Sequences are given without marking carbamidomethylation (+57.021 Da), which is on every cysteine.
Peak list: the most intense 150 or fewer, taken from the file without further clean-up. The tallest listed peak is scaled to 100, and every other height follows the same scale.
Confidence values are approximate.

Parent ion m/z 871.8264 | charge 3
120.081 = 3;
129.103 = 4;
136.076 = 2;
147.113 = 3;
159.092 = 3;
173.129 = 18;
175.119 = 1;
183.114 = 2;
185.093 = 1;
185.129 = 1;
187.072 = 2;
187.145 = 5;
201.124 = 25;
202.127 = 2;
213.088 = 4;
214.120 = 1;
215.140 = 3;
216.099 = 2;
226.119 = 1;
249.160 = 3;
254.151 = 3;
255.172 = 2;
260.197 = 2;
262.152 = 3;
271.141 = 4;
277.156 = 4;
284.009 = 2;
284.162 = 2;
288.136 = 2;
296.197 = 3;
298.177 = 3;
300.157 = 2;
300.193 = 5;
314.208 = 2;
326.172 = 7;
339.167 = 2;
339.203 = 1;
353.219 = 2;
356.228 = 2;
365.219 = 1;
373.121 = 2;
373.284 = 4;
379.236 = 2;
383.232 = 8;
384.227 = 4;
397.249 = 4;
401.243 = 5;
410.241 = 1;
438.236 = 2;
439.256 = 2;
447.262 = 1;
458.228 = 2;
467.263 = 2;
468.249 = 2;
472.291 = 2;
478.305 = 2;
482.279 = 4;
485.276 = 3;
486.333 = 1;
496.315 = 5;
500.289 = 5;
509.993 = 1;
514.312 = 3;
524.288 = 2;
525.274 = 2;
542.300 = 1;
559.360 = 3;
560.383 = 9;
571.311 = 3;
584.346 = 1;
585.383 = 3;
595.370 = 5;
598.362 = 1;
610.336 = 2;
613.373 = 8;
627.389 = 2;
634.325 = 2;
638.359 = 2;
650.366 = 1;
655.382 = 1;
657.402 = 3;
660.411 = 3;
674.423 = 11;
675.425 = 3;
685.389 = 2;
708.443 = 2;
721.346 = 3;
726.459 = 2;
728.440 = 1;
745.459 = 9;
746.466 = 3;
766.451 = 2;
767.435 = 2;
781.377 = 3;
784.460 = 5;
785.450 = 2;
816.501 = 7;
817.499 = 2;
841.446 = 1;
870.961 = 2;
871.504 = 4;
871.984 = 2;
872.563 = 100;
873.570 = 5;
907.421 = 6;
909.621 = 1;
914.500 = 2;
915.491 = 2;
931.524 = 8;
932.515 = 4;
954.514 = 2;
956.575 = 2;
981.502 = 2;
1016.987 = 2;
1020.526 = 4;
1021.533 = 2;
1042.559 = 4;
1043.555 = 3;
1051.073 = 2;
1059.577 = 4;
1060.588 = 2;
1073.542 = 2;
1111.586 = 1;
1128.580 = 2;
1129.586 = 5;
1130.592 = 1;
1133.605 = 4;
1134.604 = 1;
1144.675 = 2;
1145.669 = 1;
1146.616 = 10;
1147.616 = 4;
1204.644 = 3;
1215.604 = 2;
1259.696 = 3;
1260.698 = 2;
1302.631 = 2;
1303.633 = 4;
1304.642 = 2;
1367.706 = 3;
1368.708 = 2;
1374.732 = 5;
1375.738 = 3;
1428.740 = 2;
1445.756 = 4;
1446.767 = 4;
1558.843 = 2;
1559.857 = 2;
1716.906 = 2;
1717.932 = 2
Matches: {"SLVTLGNVISALADLSQDAANTLAKK": 0.99}
Modifications: none
Protein's organism: Homo sapiens
Measured neutral mass: 2612.457 Da
Residues whose order the peaks leave open: S1-L2, L5-N7, S10-A11, T22-K25
Identified fragments: 129.103 is y1-H2O, 147.113 is y1, 173.129 is a2, 183.114 is b2-H2O, 185.129 is internal-AL, 187.072 is internal-AD, 187.145 is internal-TL-CO, 201.124 is b2, 202.127 is b2 isotope, 214.120 is internal-NV, 215.140 is internal-TL, 216.099 is internal-SQ, 271.141 is internal-GNV, 296.197 is internal-LVT-H2O, 300.157 is internal-LAD, 300.193 is b3, 314.208 is internal-LVT, 383.232 is b4-H2O, 384.227 is internal-LGNV, 401.243 is b4, 496.315 is b5-H2O, 560.383 is y5, 657.402 is y6-NH3, 674.423 is y6, 675.425 is y6 isotope, 685.389 is b7, 728.440 is y7-NH3, 745.459 is y7, 746.466 is y7 isotope, 766.451 is b8-H2O, 767.435 is b8-NH3, 784.460 is b8, 816.501 is y8, 817.499 is y8 isotope, 914.500 is y9-NH3, 915.491 is y18++, 931.524 is y9, 1042.559 is y10-NH3, 1043.555 is y10-NH3 isotope, 1059.577 is y10, 1060.588 is y10 isotope, 1129.586 is y11-NH3, 1130.592 is y11-NH3 isotope, 1146.616 is y11, 1147.616 is y11 isotope, 1259.696 is y12, 1260.698 is y12 isotope, 1374.732 is y13, 1375.738 is y13 isotope, 1428.740 is y14-NH3, 1445.756 is y14, 1446.767 is y14 isotope, 1558.843 is y15, 1559.857 is y15 isotope, 1716.906 is y17

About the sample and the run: The sample was obtained from Homo sapiens. Peptides were produced with trypsin as the protease. Precursors were fragmented using HCD.